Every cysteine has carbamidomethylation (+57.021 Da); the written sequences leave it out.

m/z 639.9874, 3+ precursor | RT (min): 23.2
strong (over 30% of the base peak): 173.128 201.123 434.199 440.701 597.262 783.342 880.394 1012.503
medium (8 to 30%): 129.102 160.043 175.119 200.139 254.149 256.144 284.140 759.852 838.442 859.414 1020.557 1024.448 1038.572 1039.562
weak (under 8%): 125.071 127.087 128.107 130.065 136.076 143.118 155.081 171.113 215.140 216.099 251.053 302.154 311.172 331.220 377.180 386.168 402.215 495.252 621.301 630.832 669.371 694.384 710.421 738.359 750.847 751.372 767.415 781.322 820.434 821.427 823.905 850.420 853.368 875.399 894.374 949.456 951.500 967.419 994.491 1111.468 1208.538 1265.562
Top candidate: TVAKPK[Formyl]GPSGSPWYGSDR (favoured, 80%); TVAK[Formyl]PKGPSGSPWYGSDR (outside chance, 10%)
Neutral mass: 1916.940 Da
Marked peaks under the best match:
127.087  internal GP-CO
136.076  imm Y
143.118  internal VA-CO
155.081  internal GP
171.113  internal VA
173.128  a2
175.119  y1
200.139  internal AK
201.123  b2
254.149  b3-H2O
256.144  internal PW-CO
284.140  internal PW
311.172  internal PK[Formyl]G
377.180  y3
434.199  y4
440.701  y7++
597.262  y5
710.421  b7
750.847  y14-H2O++
759.852  y14++
783.342  y6
823.905  y15++
850.420  y16-H2O++
859.414  y16++
880.394  y7
967.419  y8
1020.557  b11-H2O
1024.448  y9
1111.468  y10
1208.538  y11
1265.562  y12

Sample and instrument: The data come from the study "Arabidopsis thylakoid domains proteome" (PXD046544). The sample is from Arabidopsis thaliana. Experimental condition: strain: Col-0; genotype: wild type; material: thylakoid grana fraction. The proteins were cleaved with trypsin. The fragmentation method was HCD, and the measurements were made on Q Exactive.